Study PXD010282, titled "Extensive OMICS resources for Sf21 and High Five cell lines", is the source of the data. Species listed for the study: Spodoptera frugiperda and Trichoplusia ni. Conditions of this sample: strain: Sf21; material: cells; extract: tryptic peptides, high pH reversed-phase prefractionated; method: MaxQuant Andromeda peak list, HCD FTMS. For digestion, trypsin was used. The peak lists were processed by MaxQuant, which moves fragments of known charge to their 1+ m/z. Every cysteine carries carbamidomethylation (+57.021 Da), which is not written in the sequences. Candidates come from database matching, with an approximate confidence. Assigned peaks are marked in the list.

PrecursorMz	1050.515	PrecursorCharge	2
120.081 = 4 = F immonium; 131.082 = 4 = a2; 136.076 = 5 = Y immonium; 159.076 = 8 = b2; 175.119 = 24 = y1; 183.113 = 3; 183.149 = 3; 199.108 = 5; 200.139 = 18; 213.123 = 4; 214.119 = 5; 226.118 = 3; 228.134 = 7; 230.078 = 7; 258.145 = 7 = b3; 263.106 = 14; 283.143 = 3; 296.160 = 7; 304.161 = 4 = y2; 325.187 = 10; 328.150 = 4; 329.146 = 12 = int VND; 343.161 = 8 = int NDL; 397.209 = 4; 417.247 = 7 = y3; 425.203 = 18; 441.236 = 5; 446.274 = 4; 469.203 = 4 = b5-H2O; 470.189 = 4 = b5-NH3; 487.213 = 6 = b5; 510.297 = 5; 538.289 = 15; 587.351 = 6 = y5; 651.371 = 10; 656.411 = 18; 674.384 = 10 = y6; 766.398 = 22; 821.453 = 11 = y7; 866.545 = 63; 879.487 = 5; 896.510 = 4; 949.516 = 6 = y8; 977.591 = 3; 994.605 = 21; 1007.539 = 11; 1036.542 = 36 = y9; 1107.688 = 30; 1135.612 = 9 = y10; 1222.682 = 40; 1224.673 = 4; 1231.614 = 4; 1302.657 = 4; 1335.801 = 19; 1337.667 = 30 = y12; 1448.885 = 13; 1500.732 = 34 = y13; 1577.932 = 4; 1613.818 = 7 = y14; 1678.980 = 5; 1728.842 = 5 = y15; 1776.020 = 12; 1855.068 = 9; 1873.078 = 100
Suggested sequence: SAVNDLYDSVSQFSGLLER
Confidence: 0.99
PTMs: none
Chemical formula: C91H142N24O33
Monoisotopic mass: 2099.0171 Da
Matched intensity: 31%
Cleavages seen: 15 of 18
Protein: Anaphase-promoting complex subunit 2 (LOC118275708, A0A2H1VNG1)
Observed mass: 2099.015 Da
Order not shown by the fragments: S1-A2, D8-S9, G15-L16